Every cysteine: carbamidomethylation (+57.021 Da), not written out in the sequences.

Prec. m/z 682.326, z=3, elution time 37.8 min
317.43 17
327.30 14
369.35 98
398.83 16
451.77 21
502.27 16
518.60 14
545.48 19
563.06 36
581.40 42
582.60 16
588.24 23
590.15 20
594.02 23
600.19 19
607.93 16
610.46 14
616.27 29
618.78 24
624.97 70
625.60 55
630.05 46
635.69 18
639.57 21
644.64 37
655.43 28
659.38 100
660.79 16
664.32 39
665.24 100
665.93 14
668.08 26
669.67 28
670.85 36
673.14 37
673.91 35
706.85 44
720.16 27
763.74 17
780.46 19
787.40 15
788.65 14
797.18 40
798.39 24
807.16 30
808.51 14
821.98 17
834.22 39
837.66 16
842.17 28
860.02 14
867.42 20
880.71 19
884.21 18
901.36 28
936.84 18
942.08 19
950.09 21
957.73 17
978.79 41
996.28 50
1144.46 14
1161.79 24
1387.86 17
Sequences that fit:
1. ATIFSNYSPYNQPQASEK, 0.99
Share of listed intensity explained: 29% | Order not fixed by the main ion series: A1-T2, N6-Y7, P9-Y10, P13-A15, S16-E17
What each peak is:
m/z 659.38: y6
m/z 787.40: y7
m/z 901.36: y8
m/z 581.40: y10(2+)
m/z 624.97: y11(2+)
m/z 763.74: y13(2+)
m/z 807.16: y14(2+)
m/z 880.71: y15(2+)
m/z 936.84: y16(2+)
m/z 797.18: b7
m/z 1144.46: b10
m/z 630.05: b11(2+)
m/z 842.17: b15(2+)
m/z 950.09: b17(2+)
m/z 502.27: b5-18
m/z 867.42: b8-17
m/z 884.21: b8 or y8-17

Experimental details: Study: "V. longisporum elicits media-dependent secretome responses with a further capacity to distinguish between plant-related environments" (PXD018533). Sample origin: Verticillium longisporum. The sample: strain: Vl43; material: culture supernatant (exoproteome); medium: simulated xylem medium; time: 4 days in test medium after 4 days pre-culture. The digest was prepared with trypsin. Instrument and fragmentation method: LTQ Orbitrap Velos, CID. The fragment scans are low resolution (about ±0.5 m/z).